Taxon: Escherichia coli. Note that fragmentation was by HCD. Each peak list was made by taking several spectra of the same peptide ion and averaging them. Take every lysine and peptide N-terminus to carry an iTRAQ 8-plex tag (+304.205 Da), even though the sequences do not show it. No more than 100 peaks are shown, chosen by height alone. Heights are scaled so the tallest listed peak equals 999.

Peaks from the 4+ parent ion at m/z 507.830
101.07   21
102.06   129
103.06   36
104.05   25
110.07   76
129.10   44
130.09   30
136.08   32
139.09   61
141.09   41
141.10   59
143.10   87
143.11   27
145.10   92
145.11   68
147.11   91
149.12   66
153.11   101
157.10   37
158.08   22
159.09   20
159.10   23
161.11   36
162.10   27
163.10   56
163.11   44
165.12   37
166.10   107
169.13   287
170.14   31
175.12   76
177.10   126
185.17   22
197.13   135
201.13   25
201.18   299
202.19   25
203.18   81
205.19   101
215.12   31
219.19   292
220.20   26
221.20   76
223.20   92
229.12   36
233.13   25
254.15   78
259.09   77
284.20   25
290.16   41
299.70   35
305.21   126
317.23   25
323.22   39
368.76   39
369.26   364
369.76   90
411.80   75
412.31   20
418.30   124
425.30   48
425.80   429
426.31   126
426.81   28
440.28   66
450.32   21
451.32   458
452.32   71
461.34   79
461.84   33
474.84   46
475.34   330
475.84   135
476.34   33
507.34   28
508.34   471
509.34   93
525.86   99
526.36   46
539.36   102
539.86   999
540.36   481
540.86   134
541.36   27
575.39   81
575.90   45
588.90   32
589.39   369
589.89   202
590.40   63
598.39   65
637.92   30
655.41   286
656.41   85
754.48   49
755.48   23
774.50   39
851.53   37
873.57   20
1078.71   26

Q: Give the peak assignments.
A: 451.32 [y1 +K]; 598.39 [y2 +F]; 299.70 [y2++]; 655.41 [y3 +G]; 754.48 [y4 +V]; 851.53 [y5 +P]; 369.26 [b1++ +K]; 425.80 [b2++ +L]; 475.34 [b3++ +V]; 1078.71 [b4 +E]; 539.86 [b4++]; 589.39 [b5++ +V]; 637.92 [b6++ +P]; 129.10 [internal VG-CO]; 157.10 [internal VG]; 169.13 [internal VP-CO]; 197.13 [internal VP]; 201.13 [internal VE-CO]; 229.12 [internal VE]; 254.15 [internal PVG]; 102.06 [imm E]; 305.21 [intact tag]; 170.14 [internal VP-CO isotope]; 369.76 [b1++ isotope]; 426.31 [b2++ isotope]; 426.81 [b2++ 2nd isotope]; 452.32 [y1 isotope]; 475.84 [b3++ isotope]; 476.34 [b3++ 2nd isotope]; 540.36 [b4++ isotope]; 540.86 [b4++ 2nd isotope]; 541.36 [b4++ 3rd isotope]; 589.89 [b5++ isotope]; 590.40 [b5++ 2nd isotope]; 656.41 [y3 isotope]; 755.48 [y4 isotope]

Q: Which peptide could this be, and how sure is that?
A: KLVEVPVGFK, 99%

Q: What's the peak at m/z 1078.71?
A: m/z 1078.71 represents b4, namely the first 4 residues (KLVE), charge 1+.

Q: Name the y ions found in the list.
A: y1, y2, y3, y4 and y5.

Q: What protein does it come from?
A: Phosphoglucomutase (pgm, P36938), residues 365 to 374.

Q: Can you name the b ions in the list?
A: b1, b2, b3, b4, b5 and b6.